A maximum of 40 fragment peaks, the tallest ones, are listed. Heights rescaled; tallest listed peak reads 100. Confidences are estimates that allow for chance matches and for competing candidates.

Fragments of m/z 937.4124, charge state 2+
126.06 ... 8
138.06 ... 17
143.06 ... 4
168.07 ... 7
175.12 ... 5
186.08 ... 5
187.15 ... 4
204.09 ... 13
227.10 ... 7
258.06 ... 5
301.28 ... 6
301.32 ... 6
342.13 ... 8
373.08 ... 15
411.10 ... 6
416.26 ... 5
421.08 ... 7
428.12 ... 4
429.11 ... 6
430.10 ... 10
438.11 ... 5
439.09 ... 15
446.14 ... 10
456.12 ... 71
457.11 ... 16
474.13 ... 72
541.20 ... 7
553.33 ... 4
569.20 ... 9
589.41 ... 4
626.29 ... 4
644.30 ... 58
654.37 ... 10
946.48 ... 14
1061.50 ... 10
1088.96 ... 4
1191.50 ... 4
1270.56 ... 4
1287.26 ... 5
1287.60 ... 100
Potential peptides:
- C(+57.02)N(-17.03)DTIPEDYETHQLR (likely, 75%)
Matched peaks:
y1: 175.12
y3: 416.26
y4: 553.33
y5: 654.37
y7: 946.48
y8: 1061.50
y10: 1287.60
y10^2+: 644.30
b2: 258.06
b3: 373.08
b4: 474.13
b4-H2O: 456.12
b5-H2O: 569.20
a4: 446.14
PE internal: 227.10
PED internal: 342.13

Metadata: Source organism: Homo sapiens. Experimental condition: material: articular cartilage; clinical group: normal (Collins grade 0-1); treatment: no treatment; time: 21 days culture; medium: low-glucose phenol red-free DMEM. The digesting enzyme was trypsin. Acquired on Q Exactive HF-X with HCD.